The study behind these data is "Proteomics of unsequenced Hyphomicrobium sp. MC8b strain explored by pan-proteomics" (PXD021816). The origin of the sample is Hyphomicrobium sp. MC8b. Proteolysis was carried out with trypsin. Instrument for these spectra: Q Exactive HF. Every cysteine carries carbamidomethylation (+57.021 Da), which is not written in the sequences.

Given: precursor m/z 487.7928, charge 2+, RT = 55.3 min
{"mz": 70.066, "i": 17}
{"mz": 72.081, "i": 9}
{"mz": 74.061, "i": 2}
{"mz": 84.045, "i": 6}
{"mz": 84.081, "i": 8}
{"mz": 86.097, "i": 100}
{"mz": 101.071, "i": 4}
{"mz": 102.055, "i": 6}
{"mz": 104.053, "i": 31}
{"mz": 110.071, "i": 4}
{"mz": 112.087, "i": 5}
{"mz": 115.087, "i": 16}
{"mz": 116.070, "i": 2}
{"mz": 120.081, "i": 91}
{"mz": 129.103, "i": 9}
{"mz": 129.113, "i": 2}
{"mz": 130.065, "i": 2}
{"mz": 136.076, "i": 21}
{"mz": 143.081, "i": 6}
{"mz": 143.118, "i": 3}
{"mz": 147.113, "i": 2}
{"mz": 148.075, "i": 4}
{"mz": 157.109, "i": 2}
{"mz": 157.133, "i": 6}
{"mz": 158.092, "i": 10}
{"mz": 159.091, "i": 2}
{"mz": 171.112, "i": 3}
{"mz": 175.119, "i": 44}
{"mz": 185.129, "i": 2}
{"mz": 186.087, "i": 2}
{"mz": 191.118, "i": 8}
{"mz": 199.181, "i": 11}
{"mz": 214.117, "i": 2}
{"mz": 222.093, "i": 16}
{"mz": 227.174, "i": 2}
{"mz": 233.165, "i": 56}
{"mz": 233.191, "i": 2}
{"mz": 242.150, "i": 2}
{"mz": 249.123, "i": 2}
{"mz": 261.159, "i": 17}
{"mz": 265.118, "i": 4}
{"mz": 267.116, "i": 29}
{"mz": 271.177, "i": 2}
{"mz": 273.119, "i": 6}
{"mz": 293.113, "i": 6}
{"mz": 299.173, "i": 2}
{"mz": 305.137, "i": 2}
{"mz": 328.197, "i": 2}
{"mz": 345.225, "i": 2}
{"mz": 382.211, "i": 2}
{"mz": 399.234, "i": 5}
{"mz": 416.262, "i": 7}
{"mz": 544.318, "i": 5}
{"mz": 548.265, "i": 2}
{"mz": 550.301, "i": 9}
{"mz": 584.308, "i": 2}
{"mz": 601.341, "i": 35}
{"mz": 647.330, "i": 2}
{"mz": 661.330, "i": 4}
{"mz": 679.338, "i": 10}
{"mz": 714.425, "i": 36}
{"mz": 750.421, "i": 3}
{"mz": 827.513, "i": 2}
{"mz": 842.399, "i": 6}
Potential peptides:
* FLIGQAGLR [secure]
Mods: none
Mass error: +0.2 ppm
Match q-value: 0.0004
Explained peaks: immonium Q-NH3 84.045, immonium L/I 86.097, immonium Q 101.071, immonium R-NH3 112.087, immonium F 120.081, immonium R 129.113, IG-CO internal 143.118, y1-H2O 157.109, y1-NH3 158.092, IG internal 171.112, y1 175.119, GQ internal 186.087, LI-CO internal 199.181, LI internal 227.174, a2 233.165, AGL internal 242.150, b2 261.159, y2-NH3 271.177, IGQ internal 299.173, y3-NH3 328.197, y3 345.225, y4-NH3 399.234, y4 416.262, y5 544.318, y6 601.341, y7 714.425, y8 827.513